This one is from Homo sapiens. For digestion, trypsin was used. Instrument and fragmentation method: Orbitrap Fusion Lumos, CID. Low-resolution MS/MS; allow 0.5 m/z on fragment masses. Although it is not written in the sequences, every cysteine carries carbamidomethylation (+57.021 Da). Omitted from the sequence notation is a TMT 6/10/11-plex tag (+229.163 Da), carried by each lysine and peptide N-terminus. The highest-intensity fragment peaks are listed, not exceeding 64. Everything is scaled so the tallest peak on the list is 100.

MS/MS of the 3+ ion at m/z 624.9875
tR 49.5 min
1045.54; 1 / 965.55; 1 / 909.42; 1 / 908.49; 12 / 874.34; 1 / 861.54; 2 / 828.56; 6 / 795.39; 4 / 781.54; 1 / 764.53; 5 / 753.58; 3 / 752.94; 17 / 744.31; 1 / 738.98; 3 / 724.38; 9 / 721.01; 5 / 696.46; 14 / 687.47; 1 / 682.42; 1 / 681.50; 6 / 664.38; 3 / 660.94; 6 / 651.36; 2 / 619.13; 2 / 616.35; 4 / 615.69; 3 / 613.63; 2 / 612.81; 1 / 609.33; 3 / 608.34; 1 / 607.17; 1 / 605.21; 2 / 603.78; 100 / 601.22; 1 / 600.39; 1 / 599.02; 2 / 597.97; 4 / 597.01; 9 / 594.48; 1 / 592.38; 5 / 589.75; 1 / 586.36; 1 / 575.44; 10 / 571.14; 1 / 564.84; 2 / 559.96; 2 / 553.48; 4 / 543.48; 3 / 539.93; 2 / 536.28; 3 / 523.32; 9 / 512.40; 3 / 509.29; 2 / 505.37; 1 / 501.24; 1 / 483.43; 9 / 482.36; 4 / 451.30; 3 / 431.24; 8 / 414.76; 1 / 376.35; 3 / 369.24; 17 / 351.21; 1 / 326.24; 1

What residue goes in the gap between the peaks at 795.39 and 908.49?
For a gap of 113.10, the match is leucine or isoleucine (L/I), with residue mass 113.08.

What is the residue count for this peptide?
It has 14 residues.

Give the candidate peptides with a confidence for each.
DTYDALHM(+15.99)QALPPR
P(correct): 99%

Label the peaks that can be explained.
369.24  y3 +PPR
482.36  y4 +L
553.48  y5 +A
681.50  y6 +Q
828.56  y7 +M(+15.99)
965.55  y8 +H
483.43  y8(2+)
575.44  y10(2+) +AL
609.33  b3 +DTY
724.38  b4 +D
795.39  b5 +A
908.49  b6 +L
1045.54  b7 +H
523.32  b7(2+)
597.01  b8(2+) +M(+15.99)
660.94  b9(2+) +Q
696.46  b10(2+) +A
752.94  b11(2+) +L
664.38  y6-17
682.42  y6 isotope
909.42  b6 isotope

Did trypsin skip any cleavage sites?
None.

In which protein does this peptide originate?
T-cell surface glycoprotein CD3 zeta chain (CD247, P20963), residues 151 to 164.